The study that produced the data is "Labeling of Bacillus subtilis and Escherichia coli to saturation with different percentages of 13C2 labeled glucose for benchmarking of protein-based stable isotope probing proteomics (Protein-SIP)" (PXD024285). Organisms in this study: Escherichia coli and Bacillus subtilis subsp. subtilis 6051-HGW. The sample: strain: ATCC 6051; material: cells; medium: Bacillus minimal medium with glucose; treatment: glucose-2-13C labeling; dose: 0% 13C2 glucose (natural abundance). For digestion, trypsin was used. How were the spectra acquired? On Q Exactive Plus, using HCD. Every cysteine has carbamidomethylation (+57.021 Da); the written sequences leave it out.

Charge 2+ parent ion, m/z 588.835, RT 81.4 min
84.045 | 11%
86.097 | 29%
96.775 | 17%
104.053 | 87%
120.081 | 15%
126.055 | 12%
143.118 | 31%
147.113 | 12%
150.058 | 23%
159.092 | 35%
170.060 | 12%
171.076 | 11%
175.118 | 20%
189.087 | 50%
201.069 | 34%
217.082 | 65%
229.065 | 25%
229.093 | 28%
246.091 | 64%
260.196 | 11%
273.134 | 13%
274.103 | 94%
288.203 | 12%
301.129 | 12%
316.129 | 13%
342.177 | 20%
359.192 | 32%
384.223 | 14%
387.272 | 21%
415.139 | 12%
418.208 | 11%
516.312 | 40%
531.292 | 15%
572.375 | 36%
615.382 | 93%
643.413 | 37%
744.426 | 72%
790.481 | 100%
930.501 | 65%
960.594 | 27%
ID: SEGIFAGAAIIK 99%
PTMs: none | Formula: C54H89N13O16 | Calculated monoisotopic mass: 1175.6550 Da | Cleavages seen: 7 of 11 | From protein: Probable nicotinate-nucleotide pyrophosphorylase [carboxylating] (nadC, P39666) | Location: 42-53 | Organism: Bacillus subtilis
Ion assignments: 84.045 [immonium E-H2O] | 86.097 [immonium L/I] | 120.081 [immonium F] | 147.113 [y1] | 189.087 [a2] | 217.082 [b2] | 260.196 [y2] | 274.103 [b3] | 572.375 [y6] | 643.413 [y7] | 790.481 [y8] | 960.594 [y10]
Probable second peptide in the scan: MNWEVEVIR (2+, m/z 588.30): 175.118 [y1] | 246.091 [b2] | 288.203 [y2] | 387.272 [y3] | 516.312 [y4] | 615.382 [y5] | 744.426 [y6] | 930.501 [y7]